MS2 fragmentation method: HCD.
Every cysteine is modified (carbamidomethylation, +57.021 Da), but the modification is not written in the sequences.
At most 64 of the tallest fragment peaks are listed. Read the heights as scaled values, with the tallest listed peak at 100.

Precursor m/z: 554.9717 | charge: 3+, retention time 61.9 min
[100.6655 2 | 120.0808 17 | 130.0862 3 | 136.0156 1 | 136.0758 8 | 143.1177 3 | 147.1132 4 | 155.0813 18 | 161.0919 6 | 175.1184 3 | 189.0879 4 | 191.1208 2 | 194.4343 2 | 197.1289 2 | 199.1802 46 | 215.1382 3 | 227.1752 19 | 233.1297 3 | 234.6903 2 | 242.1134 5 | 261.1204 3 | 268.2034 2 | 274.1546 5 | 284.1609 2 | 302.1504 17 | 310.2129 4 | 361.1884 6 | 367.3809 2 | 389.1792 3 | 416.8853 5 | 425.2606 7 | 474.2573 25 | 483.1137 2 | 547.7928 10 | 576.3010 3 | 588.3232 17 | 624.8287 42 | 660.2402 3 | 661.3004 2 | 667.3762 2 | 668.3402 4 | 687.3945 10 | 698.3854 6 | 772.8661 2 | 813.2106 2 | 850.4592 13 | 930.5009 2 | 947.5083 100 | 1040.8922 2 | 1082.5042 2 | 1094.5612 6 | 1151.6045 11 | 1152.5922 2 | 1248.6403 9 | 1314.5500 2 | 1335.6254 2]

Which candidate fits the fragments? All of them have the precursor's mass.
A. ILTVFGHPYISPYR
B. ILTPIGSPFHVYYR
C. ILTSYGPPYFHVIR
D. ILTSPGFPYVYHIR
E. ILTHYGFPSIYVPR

ILTSPGFPYVYHIR (D).

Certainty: 0.99
Peaks accounted for:
947.5083 y(7)
199.1802 a(2)
624.8287 y(10)(2+)
474.2573 y(7)(2+)
227.1752 b(2)
155.0813 int PG
302.1504 int PGF
588.3232 y(4)
120.0808 Imm-F
850.4592 y(6)
1151.6045 y(9)
687.3945 y(5)
547.7928 y(8)(2+)
1248.6403 y(10)
136.0758 Imm-Y
425.2606 y(3)
161.0919 int TS-CO
698.3854 b(7)-H2O
242.1134 int SPG
668.3402 y(11)(2+)
310.2129 b(3)-H2O
189.0879 int TS
389.1792 int SPGF
175.1184 y(1)
261.1204 int PY
576.3010 y(9)(2+)
233.1297 int PY-CO
215.1382 int LT
197.1289 int LT-H2O